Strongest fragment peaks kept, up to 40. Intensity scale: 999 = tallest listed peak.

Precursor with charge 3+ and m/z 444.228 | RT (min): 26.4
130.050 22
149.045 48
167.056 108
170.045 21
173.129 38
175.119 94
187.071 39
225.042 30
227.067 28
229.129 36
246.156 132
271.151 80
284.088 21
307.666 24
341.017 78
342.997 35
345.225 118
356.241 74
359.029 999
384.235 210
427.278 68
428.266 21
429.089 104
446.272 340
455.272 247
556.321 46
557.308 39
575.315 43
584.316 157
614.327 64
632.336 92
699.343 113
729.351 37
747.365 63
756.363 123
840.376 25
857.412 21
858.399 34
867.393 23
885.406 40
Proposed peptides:
- RNLAEDGETVAR: 0.99
Mods: none | Calculated monoisotopic mass: 1329.6637 Da | Matched intensity: 60% | Cleavages seen: 10 of 11 | From protein: RCC1 domain-containing protein 1 (RCCD1, A6NED2) | Protein's organism: Homo sapiens | Precursor neutral mass: 1329.662 Da | Residues the ladder does not order: R1-N2
Ion assignments:
* 175.12 = y1
* 246.16 = y2
* 345.23 = y3
* 446.27 = y4
* 575.32 = y5
* 632.34 = y6
* 747.37 = y7
* 271.15 = b2
* 384.24 = b3
* 455.27 = b4
* 584.32 = b5
* 699.34 = b6
* 756.36 = b7
* 885.41 = b8
* 229.13 = y2-NH3
* 428.27 = y4-H2O
* 557.31 = y5-H2O
* 614.33 = y6-H2O
* 307.67 = y6-H2O(2+)
* 729.35 = y7-H2O
* 858.40 = y8-H2O
* 867.39 = b8-H2O
* 356.24 = a3
* 427.28 = a4
* 556.32 = a5
* 857.41 = a8
* 187.07 = internal GE

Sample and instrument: The analysed material came from Homo sapiens. Ion dissociation was performed by HCD.